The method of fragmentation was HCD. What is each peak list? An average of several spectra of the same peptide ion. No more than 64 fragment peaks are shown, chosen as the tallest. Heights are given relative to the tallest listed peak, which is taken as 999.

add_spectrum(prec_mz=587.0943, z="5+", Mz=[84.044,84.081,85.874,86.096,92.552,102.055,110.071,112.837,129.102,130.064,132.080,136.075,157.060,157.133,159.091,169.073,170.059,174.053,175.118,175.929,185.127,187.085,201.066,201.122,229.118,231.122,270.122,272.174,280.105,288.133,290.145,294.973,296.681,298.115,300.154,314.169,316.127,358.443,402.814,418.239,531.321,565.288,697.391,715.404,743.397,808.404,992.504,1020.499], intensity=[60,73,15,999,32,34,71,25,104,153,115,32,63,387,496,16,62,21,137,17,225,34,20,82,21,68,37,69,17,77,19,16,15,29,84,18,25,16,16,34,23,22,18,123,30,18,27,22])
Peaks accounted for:
mz,ion
175.118,y(1)
290.145,y(2)
418.239,y(3)
531.321,y(4)
715.404,y(6)
992.504,y(8)
565.288,y(9) 2+
185.127,b(2)
314.169,b(3)
697.391,y(6)-H2O
157.133,a(2)
201.122,internal SL
229.118,internal DI
288.133,internal EW-CO
298.115,internal EW-H2O
300.154,internal LAD
316.127,internal EW
84.044,imm E-H2O
84.081,imm K-NH3
86.096,imm L/I
102.055,imm E
110.071,imm H
136.075,imm Y
159.091,imm W
Best match: ALEWLADIWW[+15.9949]DDK[+15.9949]KHYNPSLKDR, very weak; else ALEWLADIW[+15.9949]WDDK[+15.9949]KHYNPSLKDR, very weak; else ALEW[+15.9949]LADIWWDDK[+15.9949]KHYNPSLKDR, very weak
The site of the modification is ambiguous.